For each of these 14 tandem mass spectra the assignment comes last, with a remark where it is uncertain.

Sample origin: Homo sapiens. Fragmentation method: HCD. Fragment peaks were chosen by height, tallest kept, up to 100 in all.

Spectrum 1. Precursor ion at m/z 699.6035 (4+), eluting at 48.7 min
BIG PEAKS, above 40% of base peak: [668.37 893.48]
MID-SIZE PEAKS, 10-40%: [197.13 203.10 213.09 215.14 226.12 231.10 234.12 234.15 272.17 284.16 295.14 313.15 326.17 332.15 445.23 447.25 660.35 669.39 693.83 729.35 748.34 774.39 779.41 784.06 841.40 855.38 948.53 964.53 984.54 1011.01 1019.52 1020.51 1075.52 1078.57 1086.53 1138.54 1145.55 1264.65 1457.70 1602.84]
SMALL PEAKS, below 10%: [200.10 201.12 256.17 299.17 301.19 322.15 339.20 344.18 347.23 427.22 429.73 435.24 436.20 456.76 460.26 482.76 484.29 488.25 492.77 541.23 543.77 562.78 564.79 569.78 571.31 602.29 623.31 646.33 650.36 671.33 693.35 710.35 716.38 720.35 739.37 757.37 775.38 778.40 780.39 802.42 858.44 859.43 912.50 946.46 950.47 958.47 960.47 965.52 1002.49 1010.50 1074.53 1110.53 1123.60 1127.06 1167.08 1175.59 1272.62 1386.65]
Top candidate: ITETPSQPNSHPIQWNAPQPSHISK as its M+1 isotope
Assignment confidence: good
Explained intensity: 57% | Taxon: Homo sapiens | Neutral mass: 2794.385 Da (M+1 peak)
Assigned peaks:
197.13,b2-H2O
201.12,internal-IS
203.10,internal-TE-CO
213.09,internal-TE-H2O
215.14,b2
226.12,internal-QP
231.10,internal-TE
234.15,y2
295.14,internal-PSQ-H2O
313.15,internal-PSQ
322.15,internal-SHP
326.17,b3-H2O
332.15,internal-TET
339.20,internal-PIQ
344.18,b3
347.23,y3
427.22,b4-H2O
435.24,internal-SHPI
436.20,internal-PNSH
445.23,b4
447.25,y8²⁺
482.76,y9²⁺
484.29,y4
646.33,internal-PNSHPI
650.36,y6-H2O
660.35,internal-PQPSHI
668.37,y6
739.37,b7-H2O
757.37,b7
779.41,y7-NH3
784.06,y21³⁺
893.48,y8
950.47,b9-H2O
964.53,y9
1011.01,y18-NH3²⁺
1019.52,y18²⁺
1078.57,y10
1127.06,y20²⁺
1167.08,y21-NH3²⁺
1175.59,y21²⁺
1264.65,y11
1272.62,b23-NH3²⁺
1602.84,y14

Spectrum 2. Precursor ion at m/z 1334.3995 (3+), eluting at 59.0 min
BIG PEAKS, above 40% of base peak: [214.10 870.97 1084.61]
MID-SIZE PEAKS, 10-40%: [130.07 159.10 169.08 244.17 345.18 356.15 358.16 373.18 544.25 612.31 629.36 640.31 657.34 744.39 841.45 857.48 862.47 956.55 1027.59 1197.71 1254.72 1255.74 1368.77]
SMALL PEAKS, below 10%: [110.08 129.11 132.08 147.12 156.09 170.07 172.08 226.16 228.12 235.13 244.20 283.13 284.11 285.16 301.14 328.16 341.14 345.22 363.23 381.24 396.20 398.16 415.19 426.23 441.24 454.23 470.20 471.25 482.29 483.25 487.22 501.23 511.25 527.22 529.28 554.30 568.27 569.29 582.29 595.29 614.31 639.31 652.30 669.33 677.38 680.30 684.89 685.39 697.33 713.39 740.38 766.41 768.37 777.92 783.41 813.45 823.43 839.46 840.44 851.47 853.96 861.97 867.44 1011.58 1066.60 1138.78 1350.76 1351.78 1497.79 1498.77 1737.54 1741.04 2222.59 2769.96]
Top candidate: [Acetyl]-VERELFVREPTGRLPALVRWWNGIGAVLDFTHPK
Assignment confidence: tentative
Neutral mass: 4000.177 Da
Assigned peaks:
612.31,y5-NH3
853.96,b14-H2O²⁺

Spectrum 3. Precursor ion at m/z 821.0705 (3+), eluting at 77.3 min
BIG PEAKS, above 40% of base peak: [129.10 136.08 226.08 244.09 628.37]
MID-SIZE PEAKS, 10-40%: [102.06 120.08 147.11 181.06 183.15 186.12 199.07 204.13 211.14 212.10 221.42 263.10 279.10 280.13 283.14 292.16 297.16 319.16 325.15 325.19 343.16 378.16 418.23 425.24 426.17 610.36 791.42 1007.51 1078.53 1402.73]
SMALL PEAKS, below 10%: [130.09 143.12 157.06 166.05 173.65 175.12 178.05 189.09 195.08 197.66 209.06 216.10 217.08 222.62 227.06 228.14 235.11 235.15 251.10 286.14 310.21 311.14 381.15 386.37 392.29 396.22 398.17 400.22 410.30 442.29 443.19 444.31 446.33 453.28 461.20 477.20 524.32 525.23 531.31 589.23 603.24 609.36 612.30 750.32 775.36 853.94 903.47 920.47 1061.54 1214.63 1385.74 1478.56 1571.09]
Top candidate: ENVYDFYKPNLASEYPIVDGK
Assignment confidence: firm
Explained intensity: 84% | Taxon: Homo sapiens | Neutral mass: 2460.190 Da
Assigned peaks:
102.06,a1
120.08,imm. F
129.10,y1-H2O
130.09,y1-NH3
136.08,imm. Y
147.11,y1
183.15,internal-PI-CO
186.12,y2-H2O
189.09,internal-SE-CO
199.07,internal-SE-H2O
204.13,y2
211.14,internal-PI
212.10,internal-PN
216.10,a2
217.08,internal-SE
226.08,b2-H2O
227.06,b2-NH3
228.14,internal-NL
235.11,internal-DF-CO
244.09,b2
251.10,internal-YD-CO
263.10,internal-DF
279.10,internal-YD
283.14,internal-FY-CO
292.16,internal-YK
310.21,internal-PIV
311.14,internal-FY
319.16,y3
325.15,b3-H2O
325.19,internal-PNL
343.16,b3
378.16,internal-VYD
396.22,y7²⁺
400.22,y4-H2O
418.23,y4
425.24,internal-PIVD
426.17,internal-YDF
453.28,internal-KPNL
477.20,internal-SEYP
525.23,internal-VYDF
531.31,y5
589.23,internal-YDFY
603.24,b5-H2O
610.36,y6-H2O
612.30,internal-PNLASE
628.37,y6
750.32,b6-H2O
791.42,y7
920.47,y8
1007.51,y9
1078.53,y10
1402.73,y13

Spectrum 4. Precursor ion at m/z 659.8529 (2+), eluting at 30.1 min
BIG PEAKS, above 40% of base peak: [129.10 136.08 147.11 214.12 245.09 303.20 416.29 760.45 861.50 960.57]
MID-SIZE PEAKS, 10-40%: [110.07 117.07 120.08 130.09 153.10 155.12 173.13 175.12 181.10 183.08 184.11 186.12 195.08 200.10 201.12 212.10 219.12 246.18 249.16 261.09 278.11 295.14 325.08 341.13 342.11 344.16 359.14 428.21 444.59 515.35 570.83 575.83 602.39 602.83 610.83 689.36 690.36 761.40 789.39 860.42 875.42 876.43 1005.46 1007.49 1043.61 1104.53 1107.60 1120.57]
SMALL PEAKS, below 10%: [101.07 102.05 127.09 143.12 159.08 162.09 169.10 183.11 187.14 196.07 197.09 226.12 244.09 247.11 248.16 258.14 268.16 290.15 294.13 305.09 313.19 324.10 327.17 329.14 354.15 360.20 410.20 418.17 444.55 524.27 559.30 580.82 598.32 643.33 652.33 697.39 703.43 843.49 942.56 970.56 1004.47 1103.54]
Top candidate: NPM[Oxidation]VTGTSVLGVK
Assignment confidence: firm
Explained intensity: 44% | Taxon: Homo sapiens | Neutral mass: 1317.691 Da
Assigned peaks:
129.10,y1-H2O
130.09,y1-NH3
147.11,y1
184.11,a2
195.08,b2-NH3
212.10,b2
246.18,y2
258.14,internal-VTG
295.14,b3-CH4SO
303.20,y3
341.13,b3-H2O
342.11,b3-NH3
344.16,internal-PM[Oxidation]V
359.14,b3
416.29,y4
515.35,y5
570.83,y12-CH4SO²⁺
602.39,y6
602.83,y12²⁺
703.43,y7
760.45,y8
843.49,y9-H2O
861.50,y9
942.56,y10-H2O
960.57,y10
1043.61,y11-CH4SO
1107.60,y11

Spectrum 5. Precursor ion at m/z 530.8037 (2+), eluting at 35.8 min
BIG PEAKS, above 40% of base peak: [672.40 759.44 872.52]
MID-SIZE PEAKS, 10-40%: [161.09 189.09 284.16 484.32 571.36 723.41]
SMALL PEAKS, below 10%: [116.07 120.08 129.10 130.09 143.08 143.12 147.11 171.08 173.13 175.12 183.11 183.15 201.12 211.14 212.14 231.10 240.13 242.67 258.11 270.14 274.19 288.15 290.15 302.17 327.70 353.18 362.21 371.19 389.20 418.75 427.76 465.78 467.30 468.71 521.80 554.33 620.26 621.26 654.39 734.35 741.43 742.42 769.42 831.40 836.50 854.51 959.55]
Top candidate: TSLSTSPLVR
Assignment confidence: firm
Explained intensity: 84% | Taxon: Homo sapiens | Neutral mass: 1059.593 Da
Assigned peaks:
161.09,a2
171.08,b2-H2O
173.13,internal-SL-CO
175.12,y1
183.11,internal-SL-H2O
183.15,internal-PL-CO
189.09,b2
201.12,internal-SL
211.14,internal-PL
270.14,internal-SLS-H2O
274.19,y2
284.16,b3-H2O
288.15,internal-SLS
302.17,b3
327.70,y6-H2O²⁺
371.19,b4-H2O
389.20,b4
427.76,y8-H2O²⁺
467.30,y4-NH3
484.32,y4
521.80,precursor-H2O²⁺
554.33,y5-NH3
571.36,y5
654.39,y6-H2O
672.40,y6
741.43,y7-H2O
742.42,y7-NH3
759.44,y7
854.51,y8-H2O
872.52,y8
959.55,y9

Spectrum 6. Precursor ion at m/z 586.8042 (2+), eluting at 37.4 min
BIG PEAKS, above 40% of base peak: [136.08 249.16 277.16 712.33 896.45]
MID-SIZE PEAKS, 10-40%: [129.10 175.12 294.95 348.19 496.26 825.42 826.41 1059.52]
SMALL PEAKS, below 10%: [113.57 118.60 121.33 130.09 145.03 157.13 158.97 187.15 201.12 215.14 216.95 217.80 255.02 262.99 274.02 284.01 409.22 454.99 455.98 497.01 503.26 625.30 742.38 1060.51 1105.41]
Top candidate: IYAISESAYR
Assignment confidence: firm
Explained intensity: 72% | Taxon: Homo sapiens | Neutral mass: 1171.594 Da
Assigned peaks:
136.08,imm. Y
175.12,y1
201.12,internal-IS
249.16,a2
277.16,b2
348.19,b3
409.22,y3
496.26,y4
625.30,y5
712.33,y6
825.42,y7
896.45,y8
1059.52,y9

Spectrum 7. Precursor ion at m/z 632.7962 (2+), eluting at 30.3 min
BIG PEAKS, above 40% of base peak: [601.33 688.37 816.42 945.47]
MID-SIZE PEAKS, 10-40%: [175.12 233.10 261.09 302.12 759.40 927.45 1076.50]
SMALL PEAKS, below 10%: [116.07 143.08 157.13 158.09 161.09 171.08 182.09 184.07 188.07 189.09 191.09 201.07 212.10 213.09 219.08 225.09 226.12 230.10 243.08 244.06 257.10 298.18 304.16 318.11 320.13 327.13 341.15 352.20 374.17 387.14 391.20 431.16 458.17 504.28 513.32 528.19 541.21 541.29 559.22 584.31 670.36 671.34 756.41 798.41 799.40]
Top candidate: TSMEGASPLSER
Assignment confidence: firm
Explained intensity: 90% | Taxon: Homo sapiens | Neutral mass: 1263.578 Da
Assigned peaks:
158.09,y1-NH3
161.09,a2
171.08,b2-H2O
175.12,y1
189.09,b2
191.09,internal-SM-CO
201.07,internal-SM-H2O
219.08,internal-SM
233.10,internal-ME-CO
243.08,internal-ME-H2O
261.09,internal-ME
298.18,internal-SPL
302.12,b3-H2O
304.16,y2
318.11,internal-MEG
320.13,b3
374.17,y3-NH3
391.20,y3
431.16,b4-H2O
504.28,y4
559.22,b6-H2O
584.31,y5-NH3
601.33,y5
670.36,y6-H2O
671.34,y6-NH3
688.37,y6
759.40,y7
798.41,y8-H2O
799.40,y8-NH3
816.42,y8
927.45,y9-H2O
945.47,y9
1076.50,y10

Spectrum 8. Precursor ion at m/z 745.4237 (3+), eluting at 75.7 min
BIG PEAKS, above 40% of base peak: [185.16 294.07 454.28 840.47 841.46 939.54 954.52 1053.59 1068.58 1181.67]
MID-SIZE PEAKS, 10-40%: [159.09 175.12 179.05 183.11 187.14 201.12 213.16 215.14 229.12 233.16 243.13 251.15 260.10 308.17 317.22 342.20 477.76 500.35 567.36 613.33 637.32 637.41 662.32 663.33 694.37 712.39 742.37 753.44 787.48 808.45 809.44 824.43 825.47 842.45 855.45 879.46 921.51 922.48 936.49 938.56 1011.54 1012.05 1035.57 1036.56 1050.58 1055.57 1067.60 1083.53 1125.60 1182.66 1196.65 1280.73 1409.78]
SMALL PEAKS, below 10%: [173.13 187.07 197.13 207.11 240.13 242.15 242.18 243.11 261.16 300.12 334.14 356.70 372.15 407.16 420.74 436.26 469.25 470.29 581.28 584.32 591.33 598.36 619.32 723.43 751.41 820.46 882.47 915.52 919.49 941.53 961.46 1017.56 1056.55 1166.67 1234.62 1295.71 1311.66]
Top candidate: VLKENQLEVLEVSWLHGLK
Assignment confidence: firm
Explained intensity: 60% | Taxon: Homo sapiens | Neutral mass: 2233.249 Da
Assigned peaks:
159.09,imm. W
185.16,a2
201.12,internal-EV-CO
213.16,b2
215.14,internal-LE-CO
229.12,internal-EV
242.15,internal-QL
242.18,y2-H2O
243.11,internal-NQ
243.13,internal-LE
251.15,internal-LH
308.17,internal-LHG
317.22,y3
342.20,internal-LEV
356.70,b6²⁺
372.15,internal-ENQ
420.74,y7²⁺
436.26,y4-H2O
454.28,y4
469.25,b8-NH3²⁺
470.29,b4
477.76,b8²⁺
567.36,y5
591.33,y10²⁺
712.39,b6
753.44,y6
808.45,b7-NH3
825.47,b7
840.47,y7
882.47,b15-NH3²⁺
921.51,y8-H2O
936.49,b8-H2O
939.54,y8
954.52,b8
1011.54,y17²⁺
1012.05,y17²⁺ isotope
1035.57,b9-H2O
1036.56,b9-NH3
1050.58,y9-H2O
1053.59,b9
1068.58,y9
1166.67,b10
1181.67,y10
1280.73,y11
1295.71,b11
1409.78,y12

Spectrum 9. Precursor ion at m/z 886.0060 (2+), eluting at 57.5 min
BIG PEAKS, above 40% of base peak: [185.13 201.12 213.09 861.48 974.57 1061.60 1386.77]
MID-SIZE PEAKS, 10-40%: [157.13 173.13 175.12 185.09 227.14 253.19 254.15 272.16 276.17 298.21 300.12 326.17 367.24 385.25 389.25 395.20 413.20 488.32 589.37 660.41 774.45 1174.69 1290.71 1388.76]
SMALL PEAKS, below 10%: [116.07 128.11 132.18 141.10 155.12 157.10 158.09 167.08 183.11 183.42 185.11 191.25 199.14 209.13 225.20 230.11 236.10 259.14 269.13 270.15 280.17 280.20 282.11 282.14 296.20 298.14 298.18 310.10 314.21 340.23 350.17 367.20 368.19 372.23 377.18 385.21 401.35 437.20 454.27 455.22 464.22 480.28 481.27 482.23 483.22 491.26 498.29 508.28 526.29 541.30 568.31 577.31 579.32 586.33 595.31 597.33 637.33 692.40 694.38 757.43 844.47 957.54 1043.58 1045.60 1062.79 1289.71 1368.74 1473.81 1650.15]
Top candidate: LALSPDLSLSNATVLTR
Assignment confidence: firm
Explained intensity: 82% | Taxon: Homo sapiens | Neutral mass: 1769.997 Da
Assigned peaks:
157.10,internal-SP-CO
157.13,a2
158.09,y1-NH3
167.08,internal-SP-H2O
173.13,internal-LS-CO
175.12,y1
183.11,internal-LS-H2O
185.09,internal-SP
185.13,b2
201.12,internal-LS
213.09,internal-PD
254.15,internal-ALS-H2O
259.14,y2-NH3
272.16,internal-ALS
276.17,y2
280.17,internal-LSP-H2O
280.20,b3-H2O
282.11,internal-SPD-H2O
298.18,internal-LSP
298.21,b3
300.12,internal-SPD
326.17,internal-PDL
367.24,b4-H2O
372.23,y3-NH3
389.25,y3
413.20,internal-LSPD
488.32,y4
526.29,internal-PDLSL
579.32,b6-H2O
589.37,y5
597.33,b6
660.41,y6
692.40,b7-H2O
757.43,y7-NH3
774.45,y7
844.47,y8-NH3
861.48,y8
957.54,y9-NH3
974.57,y9
1043.58,y10-H2O
1061.60,y10
1174.69,y11
1289.71,y12
1290.71,y12 isotope
1386.77,y13
1473.81,y14

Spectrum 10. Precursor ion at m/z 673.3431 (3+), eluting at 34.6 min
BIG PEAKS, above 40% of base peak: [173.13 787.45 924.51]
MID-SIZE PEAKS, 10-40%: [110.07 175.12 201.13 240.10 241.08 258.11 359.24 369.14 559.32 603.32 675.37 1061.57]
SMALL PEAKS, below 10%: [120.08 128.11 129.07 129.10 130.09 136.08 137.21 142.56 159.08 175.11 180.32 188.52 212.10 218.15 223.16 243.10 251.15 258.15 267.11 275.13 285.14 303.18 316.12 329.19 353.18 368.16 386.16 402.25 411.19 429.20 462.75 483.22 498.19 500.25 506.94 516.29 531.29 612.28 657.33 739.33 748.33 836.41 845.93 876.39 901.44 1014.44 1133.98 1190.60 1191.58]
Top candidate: SLQEQEIEHHLASNVQR
Assignment confidence: firm
Explained intensity: 66% | Taxon: Homo sapiens | Neutral mass: 2017.007 Da
Assigned peaks:
110.07,imm. H
159.08,internal-AS
173.13,a2
175.12,y1
201.13,b2
223.16,internal-HL-CO
240.10,internal-QE-H2O
251.15,internal-HL
258.11,internal-QE
267.11,internal-EH
275.13,internal-HH
303.18,y2
329.19,b3
402.25,y3
462.75,y8²⁺
516.29,y4
531.29,y9²⁺
603.32,y5
657.33,y6-NH3
787.45,y7
836.41,y14-H2O²⁺
924.51,y8
1061.57,y9
1190.60,y10

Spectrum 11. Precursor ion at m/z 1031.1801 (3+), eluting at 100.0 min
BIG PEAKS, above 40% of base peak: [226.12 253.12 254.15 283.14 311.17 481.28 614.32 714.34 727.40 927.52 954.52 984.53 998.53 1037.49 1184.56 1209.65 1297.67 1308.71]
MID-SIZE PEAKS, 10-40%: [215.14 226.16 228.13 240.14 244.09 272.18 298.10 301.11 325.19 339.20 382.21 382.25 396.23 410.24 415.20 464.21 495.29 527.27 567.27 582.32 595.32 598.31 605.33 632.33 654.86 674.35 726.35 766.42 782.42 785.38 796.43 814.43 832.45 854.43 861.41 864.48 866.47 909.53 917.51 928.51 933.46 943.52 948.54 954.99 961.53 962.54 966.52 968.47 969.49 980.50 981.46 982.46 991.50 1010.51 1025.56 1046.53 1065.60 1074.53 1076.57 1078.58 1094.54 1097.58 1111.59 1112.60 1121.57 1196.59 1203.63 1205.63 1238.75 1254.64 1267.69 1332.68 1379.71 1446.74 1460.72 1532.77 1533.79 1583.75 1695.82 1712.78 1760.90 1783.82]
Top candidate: KEEQVISLGPQVAEGENVFGVC[Carbamidomethyl]HIFASF
Assignment confidence: good
Explained intensity: 35% | Taxon: Homo sapiens | Neutral mass: 3090.518 Da
Assigned peaks:
240.14,b2-H2O
253.12,y2
283.14,internal-GPQ
301.11,internal-GEN
325.19,internal-PQV
382.21,internal-GPQV
396.23,internal-LGPQ
605.33,b11²⁺
614.32,b5
654.86,b12²⁺
727.40,b6
796.43,b7-H2O
814.43,b7
927.52,b8
966.52,b9-H2O
984.53,b9
1037.49,y9
1184.56,y10
1209.65,b11
1254.64,b23²⁺
1308.71,b12
1583.75,y14
1712.78,y15
1783.82,y16

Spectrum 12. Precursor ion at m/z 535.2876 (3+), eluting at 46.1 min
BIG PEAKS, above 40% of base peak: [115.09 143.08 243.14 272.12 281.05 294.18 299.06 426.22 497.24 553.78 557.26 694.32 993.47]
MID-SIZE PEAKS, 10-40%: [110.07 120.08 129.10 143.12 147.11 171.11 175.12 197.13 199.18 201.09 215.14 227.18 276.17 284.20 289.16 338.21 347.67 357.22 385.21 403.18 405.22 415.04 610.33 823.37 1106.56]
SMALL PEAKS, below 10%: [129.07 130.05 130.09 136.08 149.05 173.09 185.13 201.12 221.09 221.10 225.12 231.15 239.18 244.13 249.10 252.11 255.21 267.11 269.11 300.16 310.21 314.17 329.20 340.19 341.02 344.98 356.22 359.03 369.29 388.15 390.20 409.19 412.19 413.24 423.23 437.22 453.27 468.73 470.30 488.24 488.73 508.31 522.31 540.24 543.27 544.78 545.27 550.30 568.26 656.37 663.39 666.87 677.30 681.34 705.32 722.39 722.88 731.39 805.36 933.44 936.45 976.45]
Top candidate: AAEIILGLEHMHNR
Assignment confidence: firm
Explained intensity: 70% | Taxon: Homo sapiens | Neutral mass: 1602.841 Da
Assigned peaks:
110.07,imm. H
115.09,a2
143.08,b2
143.12,internal-LG-CO
171.11,internal-LG
173.09,internal-AE-CO
175.12,y1
199.18,internal-II-CO
201.09,internal-AE
215.14,internal-EI-CO
225.12,internal-EI-H2O
227.18,internal-II
243.14,internal-EI
244.13,a3
249.10,internal-EH-H2O
252.11,internal-HN
267.11,internal-EH
269.11,internal-HM
272.12,b3
284.20,internal-ILG
289.16,y2
300.16,internal-GLE
314.17,internal-AEI
338.21,internal-EII-H2O
347.67,y5²⁺
356.22,internal-EII
357.22,a4
385.21,b4
403.18,y6-H2O²⁺
412.19,y6²⁺
413.24,internal-LGLE
426.22,y3
437.22,internal-GLEH
468.73,y7²⁺
488.24,y8-H2O²⁺
488.73,y8-NH3²⁺
497.24,y8²⁺
540.24,y4-NH3
544.78,y9-H2O²⁺
545.27,y9-NH3²⁺
553.78,y9²⁺
557.26,y4
610.33,y10²⁺
666.87,y11²⁺
677.30,y5-NH3
694.32,y5
722.39,y12-H2O²⁺
722.88,y12-NH3²⁺
731.39,y12²⁺
805.36,y6-H2O
823.37,y6
936.45,y7
976.45,y8-NH3
993.47,y8
1106.56,y9

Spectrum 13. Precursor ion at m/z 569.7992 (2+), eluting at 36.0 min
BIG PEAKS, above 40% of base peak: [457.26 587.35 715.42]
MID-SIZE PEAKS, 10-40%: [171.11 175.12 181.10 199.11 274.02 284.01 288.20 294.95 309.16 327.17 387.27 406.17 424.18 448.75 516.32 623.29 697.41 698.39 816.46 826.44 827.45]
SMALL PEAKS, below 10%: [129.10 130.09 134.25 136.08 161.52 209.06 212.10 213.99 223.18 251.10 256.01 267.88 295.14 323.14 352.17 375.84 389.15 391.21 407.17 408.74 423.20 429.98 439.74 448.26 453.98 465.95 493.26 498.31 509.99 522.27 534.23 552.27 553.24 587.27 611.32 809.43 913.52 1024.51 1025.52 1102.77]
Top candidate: [Gln->pyro-Glu]-QNPTQAEVLR
Assignment confidence: firm
Explained intensity: 72% | Taxon: Homo sapiens | Neutral mass: 1137.584 Da
Assigned peaks:
171.11,internal-PT-CO
175.12,y1
181.10,internal-PT-H2O
199.11,internal-PT
209.06,b2-NH3
212.10,internal-NP
288.20,y2
295.14,a3
309.16,internal-PTQ-H2O
323.14,b3
327.17,internal-PTQ
387.27,y3
406.17,b4-H2O
408.74,y7²⁺
424.18,b4
448.26,y8-H2O²⁺
448.75,y8-NH3²⁺
457.26,y8²⁺
498.31,y4-H2O
516.32,y4
534.23,b5-H2O
587.35,y5
623.29,b6
697.41,y6-H2O
698.39,y6-NH3
715.42,y6
816.46,y7
913.52,y8

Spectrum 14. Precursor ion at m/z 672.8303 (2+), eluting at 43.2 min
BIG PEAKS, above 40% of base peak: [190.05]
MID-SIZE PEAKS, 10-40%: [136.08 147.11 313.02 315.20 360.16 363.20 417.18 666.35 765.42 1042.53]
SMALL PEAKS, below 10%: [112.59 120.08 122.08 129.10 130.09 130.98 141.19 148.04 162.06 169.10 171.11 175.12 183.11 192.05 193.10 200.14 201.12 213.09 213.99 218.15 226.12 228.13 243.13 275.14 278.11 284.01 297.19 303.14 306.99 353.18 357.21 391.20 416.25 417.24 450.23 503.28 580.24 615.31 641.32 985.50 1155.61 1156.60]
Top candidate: [Acetyl]-M[Oxidation]LGGYVYSTPAK
Assignment confidence: firm
Explained intensity: 80% | Taxon: Homo sapiens | Neutral mass: 1343.646 Da
Assigned peaks:
129.10,y1-H2O
130.09,y1-NH3
136.08,imm. Y
147.11,y1
162.06,a1
169.10,internal-PA
171.11,internal-LG
190.05,b1
200.14,y2-H2O
201.12,y2-NH3
218.15,y2
228.13,internal-LGG
275.14,a2
278.11,internal-GGY
297.19,y3-H2O
303.14,b2
315.20,y3
353.18,b4-CH4SO
360.16,b3
391.20,internal-LGGY
416.25,y4
417.18,b4
503.28,y5
580.24,b5
666.35,y6
765.42,y7
985.50,y9
1042.53,y10
1155.61,y11